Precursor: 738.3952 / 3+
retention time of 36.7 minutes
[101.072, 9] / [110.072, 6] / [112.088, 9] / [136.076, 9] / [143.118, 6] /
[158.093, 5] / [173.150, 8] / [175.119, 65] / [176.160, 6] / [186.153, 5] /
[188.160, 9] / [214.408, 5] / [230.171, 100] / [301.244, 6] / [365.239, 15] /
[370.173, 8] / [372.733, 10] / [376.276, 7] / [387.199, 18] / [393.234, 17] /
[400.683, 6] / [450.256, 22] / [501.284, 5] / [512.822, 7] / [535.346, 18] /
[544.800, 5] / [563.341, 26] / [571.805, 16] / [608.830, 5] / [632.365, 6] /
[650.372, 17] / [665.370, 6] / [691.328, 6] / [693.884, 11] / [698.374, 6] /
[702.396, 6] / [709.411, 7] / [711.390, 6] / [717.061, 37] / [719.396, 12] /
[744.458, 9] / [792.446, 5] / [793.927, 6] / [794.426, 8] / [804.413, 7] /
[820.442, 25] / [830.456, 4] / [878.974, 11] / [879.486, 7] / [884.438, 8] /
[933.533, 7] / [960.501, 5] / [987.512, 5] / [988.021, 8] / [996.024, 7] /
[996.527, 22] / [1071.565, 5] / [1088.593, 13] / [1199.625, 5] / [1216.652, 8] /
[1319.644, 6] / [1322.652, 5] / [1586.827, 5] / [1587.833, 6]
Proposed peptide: (+229.16)-YGISSM(+15.99)IQSQEK(+229.16)PDR [0.99]
Mods: a TMT 6/10/11-plex tag on the N-terminus, oxidation on M6 and a TMT 6/10/11-plex tag on K12
Chemical formula: C89[13C]8H159N23[15N]2O31S
Precursor error: +3.3 ppm
Backbone bonds with an ion: 11 of 14
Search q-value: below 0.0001
Species: Mus musculus
Neutral mass: 2212.164 Da
Peak identities:
[101.072, 9] (imm Q) / [110.072, 6] (?) / [112.088, 9] (imm R-17) / [136.076, 9] (imm Y) / [143.118, 6] (?) /
[158.093, 5] (y1-17) / [173.150, 8] (?) / [175.119, 65] (y1) / [176.160, 6] (?) / [186.153, 5] (?) /
[188.160, 9] (?) / [214.408, 5] (?) / [230.171, 100] (intact tag) / [301.244, 6] (?) / [365.239, 15] (a1) /
[370.173, 8] (y3-17) / [372.733, 10] (y4^2) / [376.276, 7] (?) / [387.199, 18] (y3) / [393.234, 17] (b1) /
[400.683, 6] (?) / [450.256, 22] (b2) / [501.284, 5] (y6^2) / [512.822, 7] (?) / [535.346, 18] (a3) /
[544.800, 5] (y7^2) / [563.341, 26] (b3) / [571.805, 16] (?) / [608.830, 5] (y8^2) / [632.365, 6] (b4-18) /
[650.372, 17] (b4) / [665.370, 6] (y9^2) / [691.328, 6] (?) / [693.884, 11] (?) / [698.374, 6] (?) /
[702.396, 6] (int. SQEK(+229.16)) / [709.411, 7] (?) / [711.390, 6] (?) / [717.061, 37] (precursor-64^3) / [719.396, 12] (b5-18) /
[744.458, 9] (y4) / [792.446, 5] (?) / [793.927, 6] (?) / [794.426, 8] (?) / [804.413, 7] (?) /
[820.442, 25] (b6-64) / [830.456, 4] (?) / [878.974, 11] (?) / [879.486, 7] (?) / [884.438, 8] (b6) /
[933.533, 7] (b7-64) / [960.501, 5] (?) / [987.512, 5] (?) / [988.021, 8] (?) / [996.024, 7] (?) /
[996.527, 22] (?) / [1071.565, 5] (y7-17) / [1088.593, 13] (y7) / [1199.625, 5] (y8-17) / [1216.652, 8] (y8) /
[1319.644, 6] (?) / [1322.652, 5] (b10-18) / [1586.827, 5] (y12-64) / [1587.833, 6] (y12-64 13C)

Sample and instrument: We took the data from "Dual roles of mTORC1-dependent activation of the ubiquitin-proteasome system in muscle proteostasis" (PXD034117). Origin (species): Mus musculus. For digestion, trypsin was used. Which instrument? Q Exactive HF.